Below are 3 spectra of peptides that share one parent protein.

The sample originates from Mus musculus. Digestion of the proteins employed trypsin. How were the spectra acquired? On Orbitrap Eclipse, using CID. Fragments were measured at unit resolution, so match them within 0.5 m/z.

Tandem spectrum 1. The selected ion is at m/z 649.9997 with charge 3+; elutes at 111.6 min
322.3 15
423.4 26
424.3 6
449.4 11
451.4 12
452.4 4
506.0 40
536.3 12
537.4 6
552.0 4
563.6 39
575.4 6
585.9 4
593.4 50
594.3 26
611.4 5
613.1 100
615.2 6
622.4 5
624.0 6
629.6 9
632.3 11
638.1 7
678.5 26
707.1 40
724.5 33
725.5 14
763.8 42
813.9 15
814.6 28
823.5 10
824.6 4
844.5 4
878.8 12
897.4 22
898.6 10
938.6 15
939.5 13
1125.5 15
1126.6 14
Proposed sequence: (+304.21)-YGQEDIDVMGLTFR (confidence 99%)
Fragment ions:
322.3	y2
423.4	y3
536.3	y4
593.4	y5
724.5	y6
823.5	y7
938.6	y8
897.4	b5
449.4	b5^2
506.0	b6^2
1125.5	b7
563.6	b7^2
613.1	b8^2
678.5	b9^2
707.1	b10^2
763.8	b11^2
813.9	b12^2
878.8	b13-H2O^2
424.3	y3 iso1
725.5	y6 iso1
824.6	y7 iso1
898.6	b5 iso1

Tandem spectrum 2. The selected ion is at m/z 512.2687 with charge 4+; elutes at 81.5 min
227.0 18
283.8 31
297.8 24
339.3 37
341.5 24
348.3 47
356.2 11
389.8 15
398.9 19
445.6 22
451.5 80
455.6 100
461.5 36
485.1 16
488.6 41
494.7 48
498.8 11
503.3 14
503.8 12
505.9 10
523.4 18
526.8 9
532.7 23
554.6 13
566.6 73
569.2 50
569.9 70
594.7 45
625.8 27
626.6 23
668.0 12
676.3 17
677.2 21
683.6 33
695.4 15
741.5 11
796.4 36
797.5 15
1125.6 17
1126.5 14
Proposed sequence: (+304.21)-AFASDITDPEEDK(+304.21) (confidence 99%)
Fragment ions:
451.5	y1
566.6	y2
283.8	y2^2
695.4	y3
461.5	y5^2
569.2	y7^2
625.8	y8^2
683.6	y9^2
523.4	b2
594.7	b3
341.5	b4^2
796.4	b5
398.9	b5^2
455.6	b6^2
505.9	b7^2
1125.6	b8
676.3	b10^2
554.6	b8-H2O^2
348.3	a1
797.5	b5 iso1
1126.5	b8 iso1

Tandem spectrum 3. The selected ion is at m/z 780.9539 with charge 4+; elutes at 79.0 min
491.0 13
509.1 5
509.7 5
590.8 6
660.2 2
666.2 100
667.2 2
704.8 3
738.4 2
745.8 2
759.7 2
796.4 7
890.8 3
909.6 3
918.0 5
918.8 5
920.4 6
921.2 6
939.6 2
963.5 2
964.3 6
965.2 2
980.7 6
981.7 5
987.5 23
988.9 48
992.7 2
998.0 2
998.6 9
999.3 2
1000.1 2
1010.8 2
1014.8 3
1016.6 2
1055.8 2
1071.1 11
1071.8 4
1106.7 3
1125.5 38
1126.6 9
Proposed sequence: (+304.21)-AFASDITDPEEDK(+304.21)IPK(+304.21)K(+304.21) (confidence 99%)
Fragment ions:
980.7	y3
491.0	y3^2
998.6	y9^2
666.2	y9^3
1106.7	y11^2
796.4	b5
909.6	b6
1125.5	b8
1014.8	b13^2
1071.1	b14^2
981.7	y3 iso1
1126.6	b8 iso1

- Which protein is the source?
  S-arrestin (Sag, P20443).

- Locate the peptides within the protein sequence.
  YGQEDIDVMGLTFR (68-81), AFASDITDPEEDK (152-164), AFASDITDPEEDKIPKK (152-168).

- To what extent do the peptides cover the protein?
  8%, that is 31 of 403 residues.